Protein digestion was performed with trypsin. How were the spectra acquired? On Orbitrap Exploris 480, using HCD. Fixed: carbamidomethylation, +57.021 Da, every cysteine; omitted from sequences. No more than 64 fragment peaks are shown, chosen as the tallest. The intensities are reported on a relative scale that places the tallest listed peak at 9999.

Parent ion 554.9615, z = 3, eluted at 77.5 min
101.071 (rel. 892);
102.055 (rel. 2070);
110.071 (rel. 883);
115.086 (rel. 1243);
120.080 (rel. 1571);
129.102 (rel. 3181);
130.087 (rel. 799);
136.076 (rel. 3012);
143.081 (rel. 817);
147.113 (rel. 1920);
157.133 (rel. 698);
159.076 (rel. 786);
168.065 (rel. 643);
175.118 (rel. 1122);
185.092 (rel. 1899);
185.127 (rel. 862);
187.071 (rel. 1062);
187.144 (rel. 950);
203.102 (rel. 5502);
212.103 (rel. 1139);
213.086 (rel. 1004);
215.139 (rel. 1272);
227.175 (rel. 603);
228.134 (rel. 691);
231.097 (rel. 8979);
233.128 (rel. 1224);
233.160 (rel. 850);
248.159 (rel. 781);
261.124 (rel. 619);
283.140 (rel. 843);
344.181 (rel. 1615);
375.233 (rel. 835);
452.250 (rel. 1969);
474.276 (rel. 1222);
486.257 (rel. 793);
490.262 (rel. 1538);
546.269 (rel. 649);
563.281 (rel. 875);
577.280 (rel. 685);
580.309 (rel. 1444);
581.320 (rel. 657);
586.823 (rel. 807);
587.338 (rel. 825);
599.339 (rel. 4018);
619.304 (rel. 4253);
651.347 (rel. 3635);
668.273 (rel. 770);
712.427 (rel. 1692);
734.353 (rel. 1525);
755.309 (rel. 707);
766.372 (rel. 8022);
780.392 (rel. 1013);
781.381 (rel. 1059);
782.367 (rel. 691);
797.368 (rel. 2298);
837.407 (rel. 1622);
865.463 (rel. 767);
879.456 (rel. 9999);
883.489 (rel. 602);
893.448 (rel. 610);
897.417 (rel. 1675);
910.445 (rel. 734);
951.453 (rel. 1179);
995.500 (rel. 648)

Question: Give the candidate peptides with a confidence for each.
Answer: {"KLDEILNGEAQGFTK": "very strong, 99%"}

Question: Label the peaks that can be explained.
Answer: {"Q immonium": 101.071, "E immonium": 102.055, "F immonium": 120.080, "y1-H2O": 129.102, "y1-NH3": 130.087, "y1": 147.113, "y2": 248.159, "y4": 452.250, "b4": 486.257, "y5-NH3": 563.281, "y5": 580.309, "b5": 599.339, "y6": 651.347, "b6": 712.427, "y7": 780.392, "y8": 837.407, "b8": 883.489, "y9": 951.453, "b9-NH3": 995.500}
Probably co-isolated: TELFEDSLR, charge 2, m/z 555.28; its peaks: y1 175.118, b2 231.097, b3 344.181, y3 375.233, y4 490.262, y5 619.304, y6 766.372, y7 879.456